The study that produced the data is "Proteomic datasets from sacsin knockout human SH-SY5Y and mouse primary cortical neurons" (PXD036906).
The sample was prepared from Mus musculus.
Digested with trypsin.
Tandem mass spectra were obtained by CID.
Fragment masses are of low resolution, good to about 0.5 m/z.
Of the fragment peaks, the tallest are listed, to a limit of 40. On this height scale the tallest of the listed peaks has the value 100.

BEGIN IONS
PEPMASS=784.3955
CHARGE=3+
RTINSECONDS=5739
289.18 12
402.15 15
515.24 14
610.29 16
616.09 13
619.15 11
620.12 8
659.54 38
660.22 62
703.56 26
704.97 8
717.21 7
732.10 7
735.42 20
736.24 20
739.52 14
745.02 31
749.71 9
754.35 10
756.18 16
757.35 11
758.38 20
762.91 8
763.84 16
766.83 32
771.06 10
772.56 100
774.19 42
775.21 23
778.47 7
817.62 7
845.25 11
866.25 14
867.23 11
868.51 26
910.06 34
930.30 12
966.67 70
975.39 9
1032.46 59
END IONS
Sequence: (tmt)-AGEADGTVC(cam)EVSTAGTTLLNR (confidence 0.90)
Mods: a TMT 6/10/11-plex tag on the N-terminus and carbamidomethylation on C9
Calculated monoisotopic mass: 2350.1637 Da
Precursor mass error: +0.4 ppm
Share of listed intensity explained: 56%
Cleavages seen: 11 of 20
Protein match: Golgb1 protein (Golgb1, B2RWW2)
Residues: 525-545
Precursor neutral mass: 2350.165 Da
Order not shown by the fragments: A1-V8, C9-E10, N20-R21
Peak annotations: {"289.18": "y2", "402.15": "y3", "515.24": "y4", "610.29": "b10^2", "616.09": "y5", "660.22": "b11^2", "703.56": "b12^2", "717.21": "y6", "745.02": "b13-H2O^2", "774.19": "y7", "775.21": "y7 iso1", "778.47": "parent-H2O^3", "817.62": "b15^2", "845.25": "y8", "868.51": "b16^2", "910.06": "b17-H2O^2", "930.30": "b8", "966.67": "b18-H2O^2", "975.39": "b18^2", "1032.46": "b19^2"}